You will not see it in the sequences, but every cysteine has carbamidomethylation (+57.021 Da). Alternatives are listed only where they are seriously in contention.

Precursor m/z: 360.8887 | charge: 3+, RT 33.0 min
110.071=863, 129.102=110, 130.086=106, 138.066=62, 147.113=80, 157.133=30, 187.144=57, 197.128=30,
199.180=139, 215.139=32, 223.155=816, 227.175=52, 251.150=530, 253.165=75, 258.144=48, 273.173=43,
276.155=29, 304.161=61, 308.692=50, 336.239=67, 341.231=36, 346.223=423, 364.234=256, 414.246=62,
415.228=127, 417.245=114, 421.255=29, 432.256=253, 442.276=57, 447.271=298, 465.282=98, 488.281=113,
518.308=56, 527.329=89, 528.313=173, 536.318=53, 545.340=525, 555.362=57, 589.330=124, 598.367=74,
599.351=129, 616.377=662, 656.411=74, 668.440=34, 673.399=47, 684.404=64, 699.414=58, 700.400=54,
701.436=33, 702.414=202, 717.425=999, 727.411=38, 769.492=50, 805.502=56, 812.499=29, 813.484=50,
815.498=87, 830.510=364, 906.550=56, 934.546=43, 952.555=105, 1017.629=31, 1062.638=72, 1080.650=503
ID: HILTALREK, probability 99%
Elemental formula: C48H85N15O13 | Precursor mass error: -0.8 ppm | Matched intensity: 85% | Cleavages seen: 7 of 8 | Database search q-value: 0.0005 | From protein: DNA fragmentation factor subunit alpha (DFFA, O00273) | Location: 240-248
Peak labels: [(110.071, "imm H"), (129.102, "y1-H2O"), (130.086, "y1-NH3"), (147.113, "y1"), (187.144, "internal-LT-CO"), (197.128, "internal-LT-H2O"), (199.180, "internal-IL-CO"), (215.139, "internal-LT"), (223.155, "a2"), (227.175, "internal-IL"), (251.150, "b2"), (258.144, "y2-H2O"), (273.173, "y4(2+)"), (276.155, "y2"), (308.692, "y5(2+)"), (336.239, "a3"), (341.231, "internal-ALR"), (346.223, "b3-H2O"), (364.234, "b3"), (414.246, "y3-H2O"), (415.228, "y3-NH3"), (432.256, "y3"), (442.276, "internal-TALR"), (447.271, "b4-H2O"), (465.282, "b4"), (518.308, "b5-H2O"), (527.329, "y4-H2O"), (528.313, "y4-NH3"), (536.318, "b5"), (545.340, "y4"), (598.367, "y5-H2O"), (599.351, "y5-NH3"), (616.377, "y5"), (699.414, "y6-H2O"), (700.400, "y6-NH3"), (717.425, "y6"), (805.502, "b7"), (812.499, "y7-H2O"), (813.484, "y7-NH3"), (830.510, "y7"), (906.550, "a8"), (934.546, "b8"), (1080.650, "precursor")]

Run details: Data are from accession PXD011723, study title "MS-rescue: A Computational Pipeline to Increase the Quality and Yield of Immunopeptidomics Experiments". The material is from Homo sapiens. No protease was used to prepare these peptides. The instrument used was Orbitrap Fusion Lumos.